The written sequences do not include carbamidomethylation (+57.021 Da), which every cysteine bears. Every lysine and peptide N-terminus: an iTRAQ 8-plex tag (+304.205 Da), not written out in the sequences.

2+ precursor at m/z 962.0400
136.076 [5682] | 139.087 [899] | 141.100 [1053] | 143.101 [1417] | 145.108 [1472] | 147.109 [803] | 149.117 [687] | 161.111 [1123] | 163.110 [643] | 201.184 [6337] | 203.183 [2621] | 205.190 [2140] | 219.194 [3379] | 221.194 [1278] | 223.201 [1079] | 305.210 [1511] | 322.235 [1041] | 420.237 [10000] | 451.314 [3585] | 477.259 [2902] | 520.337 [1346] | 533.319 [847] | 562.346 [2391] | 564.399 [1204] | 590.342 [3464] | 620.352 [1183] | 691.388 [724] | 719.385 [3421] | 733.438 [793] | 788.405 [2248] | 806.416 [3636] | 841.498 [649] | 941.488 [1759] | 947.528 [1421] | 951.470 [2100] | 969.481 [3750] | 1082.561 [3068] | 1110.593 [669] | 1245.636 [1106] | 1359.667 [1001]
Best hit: N[+0.9840]GLESYLYNLK - near certain, 99%
PTMs: deamidation on N1 | Monoisotopic mass: 1922.0611 Da | Share of listed intensity explained: 61% | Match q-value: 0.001 | Species: Phaeodactylum tricornutum | Neutral mass: 1922.065 Da
Annotated peaks: Imm-Y (136.076) | whole tag (305.210) | b1 (420.237) | y1 (451.314) | b2 (477.259) | a3 (562.346) | y2 (564.399) | b3 (590.342) | a4 (691.388) | b4 (719.385) | b5-18 (788.405) | b5 (806.416) | y4 (841.498) | a6 (941.488) | b6-18 (951.470) | b6 (969.481) | b7 (1082.561) | b9 (1359.667)

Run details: The material is from Phaeodactylum tricornutum. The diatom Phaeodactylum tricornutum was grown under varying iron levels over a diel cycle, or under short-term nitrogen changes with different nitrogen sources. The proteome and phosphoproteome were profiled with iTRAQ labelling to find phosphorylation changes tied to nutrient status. The sample: material: cells. The peptides result from digestion with trypsin. Instrument for these spectra: LTQ Orbitrap Velos.